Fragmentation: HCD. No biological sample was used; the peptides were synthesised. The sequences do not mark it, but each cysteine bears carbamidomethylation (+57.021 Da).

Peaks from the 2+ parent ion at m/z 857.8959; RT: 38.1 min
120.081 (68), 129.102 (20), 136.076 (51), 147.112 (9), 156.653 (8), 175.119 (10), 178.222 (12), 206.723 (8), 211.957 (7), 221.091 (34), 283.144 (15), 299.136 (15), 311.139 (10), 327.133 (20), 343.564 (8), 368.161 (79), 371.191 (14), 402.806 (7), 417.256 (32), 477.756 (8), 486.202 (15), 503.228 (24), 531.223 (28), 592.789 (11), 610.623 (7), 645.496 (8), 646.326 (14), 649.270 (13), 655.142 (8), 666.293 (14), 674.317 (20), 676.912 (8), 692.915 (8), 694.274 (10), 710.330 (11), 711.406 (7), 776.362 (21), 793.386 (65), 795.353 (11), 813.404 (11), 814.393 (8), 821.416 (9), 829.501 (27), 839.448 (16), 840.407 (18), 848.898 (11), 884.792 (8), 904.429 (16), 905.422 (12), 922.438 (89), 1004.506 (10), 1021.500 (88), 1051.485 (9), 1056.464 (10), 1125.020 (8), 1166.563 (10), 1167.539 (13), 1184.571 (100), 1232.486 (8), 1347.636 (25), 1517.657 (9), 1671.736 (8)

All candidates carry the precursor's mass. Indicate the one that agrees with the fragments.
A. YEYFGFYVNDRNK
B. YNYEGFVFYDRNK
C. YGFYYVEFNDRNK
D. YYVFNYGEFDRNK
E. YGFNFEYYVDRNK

C
b and y ions with a match: 4 for A, 3 for B, 15 for C, 4 for D and 7 for E.

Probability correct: 99%
Marked peaks: {"147.11": "y1", "417.26": "y3", "646.33": "y5", "793.39": "y6", "922.44": "y7", "1021.50": "y8", "1184.57": "y9", "592.79": "y9(2+)", "1347.64": "y10", "674.32": "y10(2+)", "776.36": "y12(2+)", "221.09": "b2", "368.16": "b3", "531.22": "b4", "694.27": "b5", "129.10": "y1-18", "904.43": "y7-18", "905.42": "y7-17", "1166.56": "y9-18", "1167.54": "y9-17", "503.23": "a4", "666.29": "a5", "848.90": "precursor-18(2+)", "283.14": "int FY-28", "299.14": "int YY-28", "311.14": "int FY", "327.13": "int YY", "120.08": "immonium F", "136.08": "immonium Y"}